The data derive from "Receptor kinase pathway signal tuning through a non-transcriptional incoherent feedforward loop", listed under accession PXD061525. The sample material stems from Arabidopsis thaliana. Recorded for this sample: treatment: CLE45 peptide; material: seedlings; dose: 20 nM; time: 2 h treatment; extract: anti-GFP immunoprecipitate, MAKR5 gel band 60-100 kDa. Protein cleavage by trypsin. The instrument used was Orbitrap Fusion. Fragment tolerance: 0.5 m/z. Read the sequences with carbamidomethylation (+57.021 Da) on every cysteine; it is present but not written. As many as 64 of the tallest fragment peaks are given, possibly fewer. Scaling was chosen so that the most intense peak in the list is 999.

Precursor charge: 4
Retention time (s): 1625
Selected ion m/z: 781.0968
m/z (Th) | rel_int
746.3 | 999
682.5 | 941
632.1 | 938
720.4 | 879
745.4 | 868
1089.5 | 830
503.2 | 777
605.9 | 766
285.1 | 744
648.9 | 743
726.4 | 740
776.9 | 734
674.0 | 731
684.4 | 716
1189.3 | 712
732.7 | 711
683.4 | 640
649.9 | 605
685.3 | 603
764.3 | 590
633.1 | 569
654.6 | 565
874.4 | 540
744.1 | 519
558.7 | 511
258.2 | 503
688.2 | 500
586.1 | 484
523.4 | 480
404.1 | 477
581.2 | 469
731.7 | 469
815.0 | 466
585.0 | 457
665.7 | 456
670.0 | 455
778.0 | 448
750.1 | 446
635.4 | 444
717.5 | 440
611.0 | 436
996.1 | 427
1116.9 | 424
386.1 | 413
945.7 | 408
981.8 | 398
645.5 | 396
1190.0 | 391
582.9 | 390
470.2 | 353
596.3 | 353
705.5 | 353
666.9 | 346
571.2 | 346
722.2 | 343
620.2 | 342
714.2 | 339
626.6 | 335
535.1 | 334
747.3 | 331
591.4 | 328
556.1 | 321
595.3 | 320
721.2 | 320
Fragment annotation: 285.1: b2, 404.1: y3, 470.2: b4, 503.2: y4, 674.0: b12^2, 745.4: y6, 746.3: y13^2, 776.9: precursor-H2O^4, 815.0: y14^2, 874.4: y7, 1189.3: b21^2
Top candidate: HFGKDQESDTSNFHDSETNAELEVQEK, probability 99%
PTMs: none | Theoretical neutral mass: 3120.3544 Da | Error: +1.2 ppm | Explained intensity: 22% | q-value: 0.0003 | Protein: Eukaryotic peptide chain release factor subunit 1-2 (ERF1-2, Q9LPV8) | Protein positions: 344-370 | Species: Arabidopsis thaliana